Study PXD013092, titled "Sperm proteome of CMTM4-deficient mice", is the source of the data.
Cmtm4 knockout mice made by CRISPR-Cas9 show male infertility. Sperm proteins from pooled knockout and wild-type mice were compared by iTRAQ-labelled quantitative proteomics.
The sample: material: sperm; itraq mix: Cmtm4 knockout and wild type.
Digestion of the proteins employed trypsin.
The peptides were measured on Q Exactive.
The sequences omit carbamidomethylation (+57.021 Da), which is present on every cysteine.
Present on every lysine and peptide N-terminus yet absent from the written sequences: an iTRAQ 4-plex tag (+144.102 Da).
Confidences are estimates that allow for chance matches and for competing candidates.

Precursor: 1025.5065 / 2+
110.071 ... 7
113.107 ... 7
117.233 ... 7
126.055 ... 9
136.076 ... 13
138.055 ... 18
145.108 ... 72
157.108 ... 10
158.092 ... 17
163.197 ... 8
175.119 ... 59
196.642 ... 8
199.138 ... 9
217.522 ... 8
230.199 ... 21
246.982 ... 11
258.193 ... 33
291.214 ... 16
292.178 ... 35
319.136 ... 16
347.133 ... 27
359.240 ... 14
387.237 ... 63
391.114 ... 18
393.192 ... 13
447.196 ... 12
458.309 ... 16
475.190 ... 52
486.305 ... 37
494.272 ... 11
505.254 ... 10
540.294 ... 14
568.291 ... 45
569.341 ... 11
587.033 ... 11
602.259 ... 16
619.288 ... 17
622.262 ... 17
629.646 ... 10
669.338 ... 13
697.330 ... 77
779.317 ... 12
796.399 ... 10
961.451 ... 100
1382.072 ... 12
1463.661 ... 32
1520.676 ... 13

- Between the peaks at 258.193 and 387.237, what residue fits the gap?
  The match is glutamate (E): gap 129.044, residue mass 129.043.

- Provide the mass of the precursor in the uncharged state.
  Mass (neutral) 2048.998 Da, computed as (m/z − 1.00728) × 2.

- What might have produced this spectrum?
  IEVTPSQTLGTCPESMR (99%)

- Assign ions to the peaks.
  tag ion = 145.108; y1-18 = 157.108; y1-17 = 158.092; y1 = 175.119; a1 = 230.199; b1 = 258.193; a2 = 359.240; b2 = 387.237; y3 = 393.192; a3 = 458.309; b3 = 486.305; b4-18 = 569.341; y5-17 = 602.259; y5 = 619.288; y6 = 779.317; y13 = 1463.661

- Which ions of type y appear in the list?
  y1, y3, y5, y6 and y13.

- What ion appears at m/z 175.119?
  The peak at m/z 175.119 comes from y1, that is, the last residue (R), charge 1+.